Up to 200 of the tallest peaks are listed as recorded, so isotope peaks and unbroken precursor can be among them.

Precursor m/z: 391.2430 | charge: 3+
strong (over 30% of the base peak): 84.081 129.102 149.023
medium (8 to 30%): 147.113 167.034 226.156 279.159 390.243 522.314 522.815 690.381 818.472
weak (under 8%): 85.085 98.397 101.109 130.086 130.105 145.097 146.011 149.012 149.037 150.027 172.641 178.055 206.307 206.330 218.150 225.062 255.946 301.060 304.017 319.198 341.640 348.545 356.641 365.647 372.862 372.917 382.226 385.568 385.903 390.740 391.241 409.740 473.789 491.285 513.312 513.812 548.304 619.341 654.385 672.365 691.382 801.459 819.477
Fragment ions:
ion	m/z
y1 +K	147.113
y2 +A	218.150
y3 +T	319.198
y5 +TA	491.285
y6 +G	548.304
y7 +A	619.341
y8 +A	690.381
y9 +K	818.472
y9^2+	409.740
y10^2+ +K	473.789
y11^2+ +P	522.314
y11^3+	348.545
b2 +KP	226.156
b11^2+	513.312
y1-H2O	129.102
y1-NH3	130.086
y8-H2O	672.365
y9-NH3	801.459
a1	101.109
precursor-NH3^3+	385.568
precursor^3+	391.241
imm K-NH3	84.081
imm K-NH3 isotope	85.085
y1-H2O isotope	130.105
precursor-NH3^3+ isotope	385.903
b11^2+ isotope	513.812
y11^2+ isotope	522.815
y8 isotope	691.382
y9 isotope	819.477
Interpretation: KPKKAAGTATAK - 99%
Mods: none | Intensity explained: 55% | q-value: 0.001 | Taxon: Mus musculus | Measured neutral mass: 1170.707 Da | Residues the ladder does not order: T8-A9

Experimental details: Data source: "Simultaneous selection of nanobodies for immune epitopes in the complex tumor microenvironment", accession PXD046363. The sample under study is from Mus musculus. Nanobodies selected by in vivo phage display against immune cells in tumor-bearing mice were tested for their targets. Nanobody pull-downs from mouse splenocyte membrane protein extracts were analysed by mass spectrometry to identify binding proteins such as PHB2. Membrane proteins from mouse splenocytes pulled down with nanobody on Protein G beads, gel-resolved, trypsin digested, HLB cleanup; nanoLC (90 min gradient) on Q Exactive HF, HCD, 120,000 resolution. Conditions of this sample: material: splenocyte membrane protein extract. The digesting enzyme was trypsin. Recorded on Q Exactive HF.